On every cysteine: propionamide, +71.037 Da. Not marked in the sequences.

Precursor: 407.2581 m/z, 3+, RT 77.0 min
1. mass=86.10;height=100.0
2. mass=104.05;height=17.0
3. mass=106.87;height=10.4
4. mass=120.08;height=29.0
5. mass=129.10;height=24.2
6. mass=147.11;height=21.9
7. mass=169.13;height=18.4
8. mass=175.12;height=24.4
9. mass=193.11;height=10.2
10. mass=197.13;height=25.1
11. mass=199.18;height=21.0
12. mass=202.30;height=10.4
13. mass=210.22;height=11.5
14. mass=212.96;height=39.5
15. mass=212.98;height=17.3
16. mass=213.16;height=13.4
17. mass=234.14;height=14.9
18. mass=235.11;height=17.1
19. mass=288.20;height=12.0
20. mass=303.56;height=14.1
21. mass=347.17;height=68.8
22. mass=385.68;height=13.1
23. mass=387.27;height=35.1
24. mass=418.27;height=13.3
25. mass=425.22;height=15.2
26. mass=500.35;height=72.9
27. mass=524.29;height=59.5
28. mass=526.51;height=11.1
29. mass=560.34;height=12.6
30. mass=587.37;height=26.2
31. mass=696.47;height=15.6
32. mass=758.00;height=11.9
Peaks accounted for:
  86.10 immonium L/I
  104.05 immonium M
  169.13 a2
  175.12 y1
  197.13 b2
  213.16 int VI
  288.20 y2
  387.27 y3
  425.22 int PVPM
  500.35 y4
  524.29 b5
  696.47 y6
Best hit: VPVPMPVIVLR
ID confidence: 99%
Mods: none | Chemical formula: C58H102N14O12S | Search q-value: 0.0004

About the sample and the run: Source organism: Bos taurus. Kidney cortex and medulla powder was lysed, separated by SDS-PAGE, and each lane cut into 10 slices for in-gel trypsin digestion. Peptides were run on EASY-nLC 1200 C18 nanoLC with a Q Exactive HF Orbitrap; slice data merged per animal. Sample conditions: strain: German Holstein; material: kidney cortex and medulla; medium: total mixed ration, 15% crude protein. Cleavage enzyme: trypsin. The data come from Q Exactive HF.